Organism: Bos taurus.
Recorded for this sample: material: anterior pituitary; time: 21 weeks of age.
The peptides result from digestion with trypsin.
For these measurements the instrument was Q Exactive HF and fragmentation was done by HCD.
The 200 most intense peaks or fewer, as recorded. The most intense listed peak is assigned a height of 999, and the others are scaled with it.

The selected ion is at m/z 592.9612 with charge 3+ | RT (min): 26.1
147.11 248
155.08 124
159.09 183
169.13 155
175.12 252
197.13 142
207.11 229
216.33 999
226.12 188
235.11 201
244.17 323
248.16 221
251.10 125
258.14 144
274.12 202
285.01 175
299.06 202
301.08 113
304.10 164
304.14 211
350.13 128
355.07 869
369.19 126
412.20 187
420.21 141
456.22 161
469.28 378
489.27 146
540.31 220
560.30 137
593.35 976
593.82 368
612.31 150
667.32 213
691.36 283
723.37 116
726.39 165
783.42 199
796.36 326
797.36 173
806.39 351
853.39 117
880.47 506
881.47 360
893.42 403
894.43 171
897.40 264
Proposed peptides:
- RPDSPNETPGWAPQPK (prob. 99%)
Modifications: none | Theoretical neutral mass: 1775.8591 Da | Share of listed intensity explained: 31% | Bonds covered: 11 of 15 | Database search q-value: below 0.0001 | Protein: KIAA1671 (KIAA1671, E1BC55) | Observed mass: 1775.862 Da | Residues whose order the peaks leave open: R1-D3, P5-N6, P13-Q14
Annotated peaks:
147.11	y_1
244.17	y_2
469.28	y_4
540.31	y_5
726.39	y_6
783.42	y_7
880.47	y_8
369.19	b_3
456.22	b_4
667.32	b_6
796.36	b_7
897.40	b_8
159.09	imm W
797.36	b_7 isotope
881.47	y_8 isotope